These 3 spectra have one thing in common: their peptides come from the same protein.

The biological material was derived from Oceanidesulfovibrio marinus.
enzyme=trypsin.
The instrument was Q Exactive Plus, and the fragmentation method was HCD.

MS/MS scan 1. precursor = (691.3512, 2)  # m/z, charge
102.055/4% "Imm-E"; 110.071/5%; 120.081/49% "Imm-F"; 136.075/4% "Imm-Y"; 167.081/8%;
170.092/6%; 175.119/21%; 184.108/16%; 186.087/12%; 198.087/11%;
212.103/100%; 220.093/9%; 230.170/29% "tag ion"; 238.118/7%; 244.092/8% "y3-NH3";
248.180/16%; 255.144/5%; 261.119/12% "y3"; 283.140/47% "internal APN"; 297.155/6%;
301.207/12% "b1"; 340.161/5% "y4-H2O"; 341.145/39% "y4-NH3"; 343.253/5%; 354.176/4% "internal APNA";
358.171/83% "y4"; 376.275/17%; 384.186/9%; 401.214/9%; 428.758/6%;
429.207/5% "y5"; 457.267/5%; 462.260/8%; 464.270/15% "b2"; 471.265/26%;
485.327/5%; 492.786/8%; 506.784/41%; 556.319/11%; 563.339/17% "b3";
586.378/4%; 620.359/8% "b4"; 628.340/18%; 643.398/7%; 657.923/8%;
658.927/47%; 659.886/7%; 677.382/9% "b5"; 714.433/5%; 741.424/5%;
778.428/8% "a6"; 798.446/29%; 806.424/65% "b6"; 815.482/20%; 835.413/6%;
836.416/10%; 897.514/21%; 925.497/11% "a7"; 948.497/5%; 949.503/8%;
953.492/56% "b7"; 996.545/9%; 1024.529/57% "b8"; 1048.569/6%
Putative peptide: [+229.1629]-AYVGGEFAPNAG, probability 99%

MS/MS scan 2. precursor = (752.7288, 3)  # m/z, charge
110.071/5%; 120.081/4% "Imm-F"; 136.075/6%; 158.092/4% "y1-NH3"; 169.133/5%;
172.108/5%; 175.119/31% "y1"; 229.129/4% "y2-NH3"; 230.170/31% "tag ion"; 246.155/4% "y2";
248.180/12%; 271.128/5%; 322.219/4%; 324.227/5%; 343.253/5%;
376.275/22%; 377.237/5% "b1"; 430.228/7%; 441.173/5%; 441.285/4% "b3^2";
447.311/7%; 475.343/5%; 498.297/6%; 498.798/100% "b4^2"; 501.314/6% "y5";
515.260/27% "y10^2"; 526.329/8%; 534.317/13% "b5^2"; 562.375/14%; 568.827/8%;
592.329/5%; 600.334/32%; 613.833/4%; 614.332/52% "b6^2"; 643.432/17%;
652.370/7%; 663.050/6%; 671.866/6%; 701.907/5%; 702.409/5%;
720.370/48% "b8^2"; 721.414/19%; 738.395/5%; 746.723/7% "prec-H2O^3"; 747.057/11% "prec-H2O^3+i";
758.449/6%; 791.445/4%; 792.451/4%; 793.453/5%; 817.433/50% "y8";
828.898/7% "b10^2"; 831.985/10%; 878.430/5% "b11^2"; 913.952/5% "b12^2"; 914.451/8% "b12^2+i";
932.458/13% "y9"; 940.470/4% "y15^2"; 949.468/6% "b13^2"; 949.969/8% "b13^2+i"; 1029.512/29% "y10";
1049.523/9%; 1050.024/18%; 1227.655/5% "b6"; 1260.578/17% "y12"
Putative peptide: [+229.1629]-FK[+229.1629]FDAC[+57.0215]PN[+0.9840]GC[+57.0215]VAAIAR, probability 99%

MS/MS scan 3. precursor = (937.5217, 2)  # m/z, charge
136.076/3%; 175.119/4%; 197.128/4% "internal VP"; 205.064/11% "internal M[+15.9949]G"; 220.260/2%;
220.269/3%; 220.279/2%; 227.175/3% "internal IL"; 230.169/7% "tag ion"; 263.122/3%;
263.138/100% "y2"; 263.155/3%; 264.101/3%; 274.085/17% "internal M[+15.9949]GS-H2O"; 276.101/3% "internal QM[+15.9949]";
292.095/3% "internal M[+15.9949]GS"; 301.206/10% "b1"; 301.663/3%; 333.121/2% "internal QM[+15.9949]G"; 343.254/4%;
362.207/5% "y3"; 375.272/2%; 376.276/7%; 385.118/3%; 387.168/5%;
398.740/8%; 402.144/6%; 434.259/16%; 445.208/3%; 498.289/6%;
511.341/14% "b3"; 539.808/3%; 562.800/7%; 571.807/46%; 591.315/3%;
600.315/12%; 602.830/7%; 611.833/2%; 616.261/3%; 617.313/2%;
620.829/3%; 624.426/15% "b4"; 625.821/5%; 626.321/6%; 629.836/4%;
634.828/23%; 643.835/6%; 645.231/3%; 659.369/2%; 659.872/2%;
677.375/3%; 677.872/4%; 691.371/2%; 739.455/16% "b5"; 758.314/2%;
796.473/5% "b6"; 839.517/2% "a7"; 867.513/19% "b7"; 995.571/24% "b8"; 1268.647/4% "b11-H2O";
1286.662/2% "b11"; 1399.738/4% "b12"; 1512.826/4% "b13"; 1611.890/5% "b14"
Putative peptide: [+229.1629]-APILDGAQM[+15.9949]GSLLVPF, probability 99%

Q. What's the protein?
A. Dissimilatory-type sulfite reductase subunit alpha (dsrA, A0A6P1ZMT0).

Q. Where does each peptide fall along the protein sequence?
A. FKFDACPNGCVAAIAR (216-231), AYVGGEFAPNAG (253-264), APILDGAQMGSLLVPF (333-348).

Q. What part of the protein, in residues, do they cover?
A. covered=44; length=437 residues; coverage=10%